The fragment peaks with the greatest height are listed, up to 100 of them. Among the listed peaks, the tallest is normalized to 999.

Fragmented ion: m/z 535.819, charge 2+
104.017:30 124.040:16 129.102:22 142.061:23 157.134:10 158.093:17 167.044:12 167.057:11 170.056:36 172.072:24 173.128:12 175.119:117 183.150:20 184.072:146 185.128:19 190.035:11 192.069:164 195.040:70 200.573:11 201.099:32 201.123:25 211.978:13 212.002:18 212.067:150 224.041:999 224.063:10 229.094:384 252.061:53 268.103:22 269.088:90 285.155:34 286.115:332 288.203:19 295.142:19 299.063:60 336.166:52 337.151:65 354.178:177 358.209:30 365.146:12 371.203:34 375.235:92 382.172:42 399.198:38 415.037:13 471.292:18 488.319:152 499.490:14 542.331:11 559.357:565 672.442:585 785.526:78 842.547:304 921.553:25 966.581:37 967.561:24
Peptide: NNGLIALSLR
Confidence in the match: confident, 99%
Protein: DNA gyrase subunit A (gyrA, P05653); Neutral mass: 1069.623 Da; Order not fixed by the main ion series: none
Fragment assignments: 672.442 [y6], 559.357 [y5], 229.094 [b2], 286.115 [b3], 842.547 [y8], 488.319 [y4], 212.067 [b2-NH3], 175.119 [y1], 375.235 [y3], 269.088 [b3-NH3], 785.526 [y7], 382.172 [b4-NH3], 399.198 [b4], 285.155 [int NGL], 371.203 [a4], 201.099 [a2], 358.209 [y3-NH3], 201.123 [int LS], 172.072 [int NG], 268.103 [b3-H2O], 185.128 [int IA], 288.203 [y2], 471.292 [y4-NH3], 158.093 [y1-NH3], 173.128 [int LS-CO], 542.331 [y5-NH3], 157.134 [int IA-CO]

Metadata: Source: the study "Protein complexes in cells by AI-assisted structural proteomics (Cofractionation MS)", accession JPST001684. The sample under study is from Bacillus subtilis subsp. subtilis str. 168. Sample details: strain: 168. Proteins were cut into peptides with trypsin. Instrument: Q Exactive.